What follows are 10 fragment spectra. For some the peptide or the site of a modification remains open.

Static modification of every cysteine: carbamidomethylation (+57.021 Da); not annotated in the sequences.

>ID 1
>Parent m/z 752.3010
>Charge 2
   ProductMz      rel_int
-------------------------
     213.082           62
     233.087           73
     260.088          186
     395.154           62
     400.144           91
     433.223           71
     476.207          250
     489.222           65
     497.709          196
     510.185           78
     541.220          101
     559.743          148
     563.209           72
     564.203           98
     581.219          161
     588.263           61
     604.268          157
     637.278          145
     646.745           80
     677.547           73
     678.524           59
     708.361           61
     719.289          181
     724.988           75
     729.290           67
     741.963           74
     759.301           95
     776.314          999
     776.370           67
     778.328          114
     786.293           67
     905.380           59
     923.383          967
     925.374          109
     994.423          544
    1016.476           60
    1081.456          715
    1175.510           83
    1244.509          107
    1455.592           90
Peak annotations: 476.207 is y4, 604.268 is y5, 719.289 is y6, 776.314 is y7, 923.383 is y8, 994.423 is y9, 497.709 is y9²⁺, 1081.456 is y10, 541.220 is y10²⁺, 1244.509 is y11, 260.088 is b3, 510.185 is b5, 581.219 is b6, 759.301 is y7-NH3, 905.380 is y8-H2O, 563.209 is b6-H2O, 395.154 is GSYS internal
Candidates:
- DGSYSAFGDQN[Deamidated]GER (prob. 0.95)

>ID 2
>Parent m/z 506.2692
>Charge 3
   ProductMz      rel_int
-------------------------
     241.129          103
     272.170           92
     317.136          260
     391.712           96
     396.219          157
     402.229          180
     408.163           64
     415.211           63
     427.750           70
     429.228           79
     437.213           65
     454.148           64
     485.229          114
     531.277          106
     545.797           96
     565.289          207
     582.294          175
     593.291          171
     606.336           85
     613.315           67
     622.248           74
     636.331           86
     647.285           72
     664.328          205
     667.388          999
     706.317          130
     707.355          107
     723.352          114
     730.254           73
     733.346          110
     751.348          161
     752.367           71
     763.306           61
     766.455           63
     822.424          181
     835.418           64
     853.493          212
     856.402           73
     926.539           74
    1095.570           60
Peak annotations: 272.170 is y2, 667.388 is y6, 766.455 is y7, 853.493 is y8, 317.136 is b2, 593.291 is b4, 664.328 is b5, 751.348 is b6, 647.285 is b5-NH3, 733.346 is b6-H2O, 402.229 is a3, 565.289 is a4, 636.331 is a5
Candidates:
- RCLYASVLT[Dehydrated]AQPR (prob. 0.85)

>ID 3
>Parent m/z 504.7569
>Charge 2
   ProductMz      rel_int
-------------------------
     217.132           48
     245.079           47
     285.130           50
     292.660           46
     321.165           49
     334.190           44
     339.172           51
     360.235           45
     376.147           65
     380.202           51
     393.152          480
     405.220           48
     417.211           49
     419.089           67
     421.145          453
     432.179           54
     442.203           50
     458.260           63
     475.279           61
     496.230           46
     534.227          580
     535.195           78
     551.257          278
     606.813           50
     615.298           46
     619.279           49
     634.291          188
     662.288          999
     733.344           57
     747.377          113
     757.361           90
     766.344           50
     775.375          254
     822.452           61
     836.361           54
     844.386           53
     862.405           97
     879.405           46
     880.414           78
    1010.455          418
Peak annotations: 475.279 is y4, 822.452 is y7, 421.145 is b4, 534.227 is b5, 662.288 is b6, 775.375 is b7, 862.405 is b8, 458.260 is y4-NH3, 757.361 is b7-H2O, 844.386 is b8-H2O, 393.152 is a4, 634.291 is a6, 747.377 is a7
Candidates:
- EGD[Dehydrated]HLQISK (prob. 0.60)
- E[Dehydrated]GDHLQISK (prob. 0.25)
Same sequence; the site is what is uncertain.

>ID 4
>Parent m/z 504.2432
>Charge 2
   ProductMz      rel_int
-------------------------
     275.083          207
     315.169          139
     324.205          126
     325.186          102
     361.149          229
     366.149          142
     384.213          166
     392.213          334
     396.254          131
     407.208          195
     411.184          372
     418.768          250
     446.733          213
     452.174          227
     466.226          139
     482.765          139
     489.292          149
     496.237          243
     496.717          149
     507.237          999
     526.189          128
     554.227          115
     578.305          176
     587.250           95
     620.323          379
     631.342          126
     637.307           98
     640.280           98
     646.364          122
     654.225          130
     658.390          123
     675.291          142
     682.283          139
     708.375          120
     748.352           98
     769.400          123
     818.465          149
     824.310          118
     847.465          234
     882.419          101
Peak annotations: 392.213 is y4, 507.237 is y5, 620.323 is y6, 847.465 is y8, 275.083 is b2
Candidates:
- CNLIDSGTK (prob. 0.99)

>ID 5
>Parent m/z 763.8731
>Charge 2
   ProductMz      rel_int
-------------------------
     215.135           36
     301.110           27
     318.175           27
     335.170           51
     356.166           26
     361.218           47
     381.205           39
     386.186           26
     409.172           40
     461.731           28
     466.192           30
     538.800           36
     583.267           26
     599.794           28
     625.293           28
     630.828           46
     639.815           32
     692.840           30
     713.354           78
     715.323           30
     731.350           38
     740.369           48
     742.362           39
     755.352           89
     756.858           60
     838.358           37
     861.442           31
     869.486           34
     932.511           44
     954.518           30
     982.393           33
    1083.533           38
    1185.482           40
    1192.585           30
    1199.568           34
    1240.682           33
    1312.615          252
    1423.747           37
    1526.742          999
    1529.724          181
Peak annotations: 335.170 is y3, 932.511 is y8, 599.794 is y10²⁺, 1312.615 is y11, 713.354 is y12²⁺, 215.135 is b2, 466.192 is b4, 1192.585 is b10, 755.352 is p-NH3²⁺, 1526.742 is p
Candidates:
- TLNDELEIIEGMK with a sodium ion in place of a proton (+21.982 Da); the site is not settled (prob. 0.90)

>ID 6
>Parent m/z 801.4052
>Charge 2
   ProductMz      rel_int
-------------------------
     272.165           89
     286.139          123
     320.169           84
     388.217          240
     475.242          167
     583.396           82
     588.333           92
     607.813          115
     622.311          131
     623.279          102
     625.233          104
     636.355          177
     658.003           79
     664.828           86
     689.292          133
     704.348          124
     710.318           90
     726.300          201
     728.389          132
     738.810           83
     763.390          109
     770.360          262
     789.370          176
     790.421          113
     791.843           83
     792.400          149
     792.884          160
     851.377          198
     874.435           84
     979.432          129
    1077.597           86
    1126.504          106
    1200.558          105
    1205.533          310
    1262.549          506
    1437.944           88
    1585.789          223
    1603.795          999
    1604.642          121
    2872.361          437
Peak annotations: 388.217 is y4, 475.242 is y5, 588.333 is y6, 1077.597 is y11, 607.813 is b11²⁺, 792.400 is p-H2O²⁺, 792.884 is p-NH3²⁺
Candidates:
- HNAW[Oxidation]YAALALSPGSK (prob. 0.35)

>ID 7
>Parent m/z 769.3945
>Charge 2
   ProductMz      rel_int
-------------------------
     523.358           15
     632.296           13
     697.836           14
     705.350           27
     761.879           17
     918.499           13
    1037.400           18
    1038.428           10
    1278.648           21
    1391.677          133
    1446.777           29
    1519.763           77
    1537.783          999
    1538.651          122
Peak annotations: 918.499 is y7, 1278.648 is y10, 705.350 is y11²⁺, 632.296 is b10²⁺, 1391.677 is b11, 1537.783 is p
Candidates:
- KMLSCEHELLKK with a sodium ion in place of a proton (+21.982 Da); the site is not settled (prob. 0.40)

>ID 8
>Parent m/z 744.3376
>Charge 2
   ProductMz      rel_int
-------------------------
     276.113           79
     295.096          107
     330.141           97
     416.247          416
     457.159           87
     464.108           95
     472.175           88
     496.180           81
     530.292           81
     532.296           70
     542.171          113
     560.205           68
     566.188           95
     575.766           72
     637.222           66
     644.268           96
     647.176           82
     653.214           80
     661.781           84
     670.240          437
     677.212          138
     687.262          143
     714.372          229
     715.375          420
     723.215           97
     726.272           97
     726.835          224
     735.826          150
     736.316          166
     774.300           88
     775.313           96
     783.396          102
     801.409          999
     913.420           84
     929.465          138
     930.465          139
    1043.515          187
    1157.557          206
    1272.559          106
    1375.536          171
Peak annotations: 416.247 is y4, 530.292 is y5, 714.372 is y7, 801.409 is y8, 929.465 is y9, 1043.515 is y10, 1157.557 is y11, 1272.559 is y12, 687.262 is b6, 774.300 is b7, 783.396 is y8-H2O, 670.240 is b6-NH3, 735.826 is p-NH3²⁺, 330.141 is NQS internal, 472.175 is N[Deamidated]NNQ internal, 930.465 is y9 iso1
Candidates:
- NTN[Deamidated]NNQSPSNPATK (prob. 0.50)
- N[Deamidated]TNNNQSPSNPATK (prob. 0.30)
- NTNN[Deamidated]NQSPSNPATK (prob. 0.20)
Same sequence; the site is what is uncertain.

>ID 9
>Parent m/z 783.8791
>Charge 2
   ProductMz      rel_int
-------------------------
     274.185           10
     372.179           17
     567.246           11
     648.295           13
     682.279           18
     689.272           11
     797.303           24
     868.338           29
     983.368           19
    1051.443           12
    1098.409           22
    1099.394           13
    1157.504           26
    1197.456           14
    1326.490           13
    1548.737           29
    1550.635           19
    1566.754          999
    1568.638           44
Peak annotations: 274.185 is y2, 1051.443 is b9, 1566.754 is p
Candidates:
- SKHESMISELEVR with a sodium ion in place of a proton (+21.982 Da); the site is not settled (prob. 0.25)

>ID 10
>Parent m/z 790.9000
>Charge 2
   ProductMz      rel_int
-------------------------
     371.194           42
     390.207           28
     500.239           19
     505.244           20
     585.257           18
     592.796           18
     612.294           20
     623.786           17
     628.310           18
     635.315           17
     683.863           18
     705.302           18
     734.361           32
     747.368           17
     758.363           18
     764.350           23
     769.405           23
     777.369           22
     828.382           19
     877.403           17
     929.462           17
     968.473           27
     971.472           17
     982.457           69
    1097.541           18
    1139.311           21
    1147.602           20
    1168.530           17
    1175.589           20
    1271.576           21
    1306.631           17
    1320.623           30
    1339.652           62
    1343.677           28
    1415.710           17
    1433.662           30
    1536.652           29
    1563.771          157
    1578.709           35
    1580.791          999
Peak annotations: none
Candidates: no reliable match

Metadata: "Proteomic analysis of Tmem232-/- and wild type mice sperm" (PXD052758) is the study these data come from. Sample: Mus musculus. The peptides come from proteins digested with trypsin. Instrument used: timsTOF Pro. Charge deconvolution was applied to those fragments whose charge was readable.